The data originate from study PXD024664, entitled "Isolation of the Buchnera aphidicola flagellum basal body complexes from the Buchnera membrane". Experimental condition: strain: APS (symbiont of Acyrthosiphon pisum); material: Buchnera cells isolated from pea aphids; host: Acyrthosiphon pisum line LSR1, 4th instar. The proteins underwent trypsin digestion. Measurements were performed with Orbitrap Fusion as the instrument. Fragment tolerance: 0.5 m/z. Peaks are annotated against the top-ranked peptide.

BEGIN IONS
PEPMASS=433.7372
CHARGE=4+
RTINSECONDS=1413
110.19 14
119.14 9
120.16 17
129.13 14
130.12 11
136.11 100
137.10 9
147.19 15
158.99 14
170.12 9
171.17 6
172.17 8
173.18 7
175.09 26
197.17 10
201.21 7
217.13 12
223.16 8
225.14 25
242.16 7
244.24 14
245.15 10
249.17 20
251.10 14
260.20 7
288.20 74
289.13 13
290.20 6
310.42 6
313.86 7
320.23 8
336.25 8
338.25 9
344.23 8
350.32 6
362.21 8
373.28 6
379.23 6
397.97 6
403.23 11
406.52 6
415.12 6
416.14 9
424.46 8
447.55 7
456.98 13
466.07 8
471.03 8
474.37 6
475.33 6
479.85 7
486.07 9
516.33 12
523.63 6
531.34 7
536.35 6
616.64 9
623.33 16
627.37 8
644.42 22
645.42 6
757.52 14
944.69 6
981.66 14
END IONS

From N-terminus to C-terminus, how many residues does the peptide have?
Number of residues: 14.

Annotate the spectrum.
  175.09 y1
  288.20 y2
  403.23 y3
  516.33 y4
  644.42 y5
  757.52 y6
  379.23 y6++
  981.66 y8
  616.64 y10++
  456.98 y11+++
  486.07 y12+++
  251.10 b4++
  627.37 y5-NH3
  249.17 a2
  336.25 a3
  110.19 imm(H)
  136.11 imm(Y)
  645.42 y5 M+1

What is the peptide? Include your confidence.
* YISHHLSHLQIDLR, 99%

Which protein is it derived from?
ATP synthase subunit a (atpB, P57118), residues 12 to 25.

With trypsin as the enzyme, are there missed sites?
No missed sites.